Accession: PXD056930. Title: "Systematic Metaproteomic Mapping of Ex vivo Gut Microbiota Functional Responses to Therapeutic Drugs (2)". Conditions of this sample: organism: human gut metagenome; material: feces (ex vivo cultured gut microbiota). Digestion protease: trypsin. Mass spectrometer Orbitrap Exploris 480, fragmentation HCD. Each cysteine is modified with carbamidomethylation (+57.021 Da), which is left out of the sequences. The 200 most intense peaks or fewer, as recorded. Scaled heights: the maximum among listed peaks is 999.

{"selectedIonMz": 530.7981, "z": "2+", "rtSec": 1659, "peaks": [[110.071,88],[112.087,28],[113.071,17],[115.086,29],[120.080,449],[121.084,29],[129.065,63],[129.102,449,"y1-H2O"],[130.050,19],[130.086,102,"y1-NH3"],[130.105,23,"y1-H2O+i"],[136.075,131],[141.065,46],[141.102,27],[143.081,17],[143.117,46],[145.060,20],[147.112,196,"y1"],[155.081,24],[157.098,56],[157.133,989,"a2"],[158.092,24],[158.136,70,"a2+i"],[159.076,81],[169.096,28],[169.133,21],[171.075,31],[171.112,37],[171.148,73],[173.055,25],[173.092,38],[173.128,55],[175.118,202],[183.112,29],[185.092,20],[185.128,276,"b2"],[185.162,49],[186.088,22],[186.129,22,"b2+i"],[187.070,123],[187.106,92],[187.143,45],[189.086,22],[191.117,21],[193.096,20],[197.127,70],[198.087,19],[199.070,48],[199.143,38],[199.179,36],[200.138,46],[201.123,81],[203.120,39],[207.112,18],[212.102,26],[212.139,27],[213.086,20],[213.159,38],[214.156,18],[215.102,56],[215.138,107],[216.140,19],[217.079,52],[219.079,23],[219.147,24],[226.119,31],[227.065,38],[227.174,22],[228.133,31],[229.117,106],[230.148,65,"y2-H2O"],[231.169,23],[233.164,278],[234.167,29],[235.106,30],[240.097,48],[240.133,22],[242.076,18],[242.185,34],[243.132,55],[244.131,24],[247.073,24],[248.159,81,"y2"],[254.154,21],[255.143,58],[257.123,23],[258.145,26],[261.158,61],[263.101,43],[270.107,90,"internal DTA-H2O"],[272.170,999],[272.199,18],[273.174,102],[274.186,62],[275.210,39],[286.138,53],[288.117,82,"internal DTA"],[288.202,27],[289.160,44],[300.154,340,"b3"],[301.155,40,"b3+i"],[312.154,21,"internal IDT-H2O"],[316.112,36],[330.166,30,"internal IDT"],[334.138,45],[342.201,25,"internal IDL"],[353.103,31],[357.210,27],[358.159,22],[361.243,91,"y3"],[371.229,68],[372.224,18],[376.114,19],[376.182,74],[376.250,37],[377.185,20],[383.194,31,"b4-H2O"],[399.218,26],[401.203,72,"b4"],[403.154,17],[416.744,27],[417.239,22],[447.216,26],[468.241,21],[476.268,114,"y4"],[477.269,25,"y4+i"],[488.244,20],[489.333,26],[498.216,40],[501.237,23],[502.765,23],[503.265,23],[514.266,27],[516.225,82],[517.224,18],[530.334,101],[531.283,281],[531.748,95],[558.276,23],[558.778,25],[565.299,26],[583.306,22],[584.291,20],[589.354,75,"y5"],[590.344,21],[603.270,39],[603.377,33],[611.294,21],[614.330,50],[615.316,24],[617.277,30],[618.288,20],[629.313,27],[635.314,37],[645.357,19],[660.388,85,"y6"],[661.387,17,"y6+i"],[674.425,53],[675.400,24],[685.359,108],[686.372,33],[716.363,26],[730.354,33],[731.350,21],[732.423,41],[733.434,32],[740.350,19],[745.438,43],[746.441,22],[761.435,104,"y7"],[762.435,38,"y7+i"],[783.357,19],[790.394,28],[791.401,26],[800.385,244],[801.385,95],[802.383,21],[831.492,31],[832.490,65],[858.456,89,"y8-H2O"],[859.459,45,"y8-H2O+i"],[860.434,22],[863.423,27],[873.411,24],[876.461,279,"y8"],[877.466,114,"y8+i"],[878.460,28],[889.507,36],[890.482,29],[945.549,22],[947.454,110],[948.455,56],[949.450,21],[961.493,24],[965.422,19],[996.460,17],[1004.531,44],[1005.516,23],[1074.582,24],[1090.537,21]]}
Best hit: AIDTAIDLTK - confident
Theoretical neutral mass: 1059.5812 Da | Precursor mass error: +0.4 ppm | Intensity explained: 32% | Bond coverage: 8 of 9 | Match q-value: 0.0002 | Neutral mass: 1059.582 Da | Order not shown by the fragments: A1-I2
Likely interfering peptide: VGEEVEIVGIKDTAK, charge 3, m/z 529.63; its peaks: 157.098 is b2 | 286.138 is b3 | 675.400 is y6 | 732.423 is y7 | 831.492 is y8